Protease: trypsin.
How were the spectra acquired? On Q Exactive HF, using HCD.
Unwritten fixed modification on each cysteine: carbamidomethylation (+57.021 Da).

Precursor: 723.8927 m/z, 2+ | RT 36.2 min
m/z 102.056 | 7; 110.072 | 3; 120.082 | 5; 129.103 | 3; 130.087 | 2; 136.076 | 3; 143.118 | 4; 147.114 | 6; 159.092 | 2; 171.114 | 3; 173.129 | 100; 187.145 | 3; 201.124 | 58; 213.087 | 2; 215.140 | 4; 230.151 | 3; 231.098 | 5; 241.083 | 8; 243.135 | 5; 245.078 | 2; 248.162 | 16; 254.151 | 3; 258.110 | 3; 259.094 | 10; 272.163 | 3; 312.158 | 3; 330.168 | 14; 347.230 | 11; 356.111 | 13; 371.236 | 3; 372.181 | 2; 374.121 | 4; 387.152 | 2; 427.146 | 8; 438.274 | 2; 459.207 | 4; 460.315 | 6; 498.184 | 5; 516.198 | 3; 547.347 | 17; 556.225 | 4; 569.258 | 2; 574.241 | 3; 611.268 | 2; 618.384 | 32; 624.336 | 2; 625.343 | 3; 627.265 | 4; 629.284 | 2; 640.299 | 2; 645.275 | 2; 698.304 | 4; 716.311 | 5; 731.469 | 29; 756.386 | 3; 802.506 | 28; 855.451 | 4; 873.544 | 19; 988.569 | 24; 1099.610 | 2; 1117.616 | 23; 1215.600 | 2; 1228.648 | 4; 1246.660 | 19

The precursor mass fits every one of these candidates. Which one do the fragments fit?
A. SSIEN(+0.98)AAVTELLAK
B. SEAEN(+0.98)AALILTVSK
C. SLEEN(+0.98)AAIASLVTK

The answer is C.

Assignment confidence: 99%
Annotated peaks:
ion	m/z
imm(E)	102.056
y1-H2O	129.103
y1-NH3	130.087
y1	147.114
a2	173.129
b2	201.124
LE-CO internal	215.140
y2-H2O	230.151
EE-CO internal	231.098
EE-H2O internal	241.083
LE internal	243.135
EN(+0.98) internal	245.078
y2	248.162
IAS-H2O internal	254.151
N(+0.98)AA internal	258.110
EE internal	259.094
IAS internal	272.163
b3-H2O	312.158
b3	330.168
y3	347.230
EEN(+0.98)-H2O internal	356.111
LEE internal	372.181
EEN(+0.98) internal	374.121
EN(+0.98)AA internal	387.152
b4	459.207
y4	460.315
y5	547.347
b5-H2O	556.225
b5	574.241
y6	618.384
b6-H2O	627.265
b6	645.275
b7-H2O	698.304
b7	716.311
y7	731.469
y8	802.506
y9	873.544
y10	988.569
y11-H2O	1099.610
y11	1117.616
y12-H2O	1228.648
y12	1246.660